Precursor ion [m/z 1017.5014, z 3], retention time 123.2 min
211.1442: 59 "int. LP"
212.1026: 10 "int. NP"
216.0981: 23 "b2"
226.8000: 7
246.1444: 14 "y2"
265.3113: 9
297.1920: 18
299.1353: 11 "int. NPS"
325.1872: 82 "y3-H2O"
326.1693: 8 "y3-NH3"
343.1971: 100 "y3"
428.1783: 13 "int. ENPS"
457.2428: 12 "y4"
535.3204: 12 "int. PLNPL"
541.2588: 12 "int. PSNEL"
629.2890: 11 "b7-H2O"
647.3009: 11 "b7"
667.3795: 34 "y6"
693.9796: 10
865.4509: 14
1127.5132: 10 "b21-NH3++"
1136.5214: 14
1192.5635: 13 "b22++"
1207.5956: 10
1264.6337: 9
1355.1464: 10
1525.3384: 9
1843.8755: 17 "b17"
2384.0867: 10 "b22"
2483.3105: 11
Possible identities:
#1 NTSSSGIQTEEKPQIENPSNELPLNPLN [90%]
Modifications: none
Elemental formula: C128H208N36O50
Monoisotopic mass: 3049.4840 Da
Error: -0.5 ppm
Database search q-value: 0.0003
Order not shown by the fragments: N1-T2, S3-I7, Q8-N17, P18-L22, P23-L24, L27-N28

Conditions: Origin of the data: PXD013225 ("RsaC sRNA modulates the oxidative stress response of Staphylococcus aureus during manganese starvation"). The biological source of the sample is Staphylococcus aureus. The sample: material: cytoplasmic proteins; method: label-free nanoLC-MS/MS. Protease used: trypsin.